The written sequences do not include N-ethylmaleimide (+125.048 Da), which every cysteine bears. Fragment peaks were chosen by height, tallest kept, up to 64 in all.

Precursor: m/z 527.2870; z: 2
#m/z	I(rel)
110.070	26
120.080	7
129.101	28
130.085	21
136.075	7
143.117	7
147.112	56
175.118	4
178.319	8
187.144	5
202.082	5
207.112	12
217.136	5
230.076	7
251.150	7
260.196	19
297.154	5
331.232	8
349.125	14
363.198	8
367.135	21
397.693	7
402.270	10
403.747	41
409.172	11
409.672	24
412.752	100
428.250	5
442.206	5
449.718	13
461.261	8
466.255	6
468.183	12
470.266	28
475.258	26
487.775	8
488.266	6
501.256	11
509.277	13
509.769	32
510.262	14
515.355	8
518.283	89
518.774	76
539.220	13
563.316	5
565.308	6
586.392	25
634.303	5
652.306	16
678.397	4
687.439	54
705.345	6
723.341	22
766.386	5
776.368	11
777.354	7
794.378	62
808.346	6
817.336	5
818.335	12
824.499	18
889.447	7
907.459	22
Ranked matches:
- NDHTAIAAIK, 0.99
Modified residues: none; Neutral mass: 1052.559 Da; Residues the ladder does not order: none
Identified fragments:
ion	m/z
y1+	147.112
y2+	260.196
y3+	331.232
y4+	402.270
y5+	515.355
y6+	586.392
y7+	687.439
y8+	824.499
y8++	412.752
y9++	470.266
b2+	230.076
b3+	367.135
b4+	468.183
b5+	539.220
b6+	652.306
b7+	723.341
b8+	794.378
b8++	397.693
b9+	907.459
y1-H2O+	129.101
y1-NH3+	130.085
y8-H2O++	403.747
y9-H2O++	461.261
b3-H2O+	349.125
b8-H2O+	776.368
b8-NH3+	777.354
b9-H2O+	889.447
a2+	202.082
a8+	766.386
precursor-H2O++	518.283
precursor-NH3++	518.774
imm H	110.070

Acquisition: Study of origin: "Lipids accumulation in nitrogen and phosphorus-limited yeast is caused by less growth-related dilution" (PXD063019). Species in the dataset: Yarrowia lipolytica and Rhodotorula toruloides. The sample: strain: IFO0880; material: cells; method: label-free data-dependent acquisition, Orbitrap Fusion Lumos. The proteins underwent trypsin digestion. Fragmentation was done with HCD.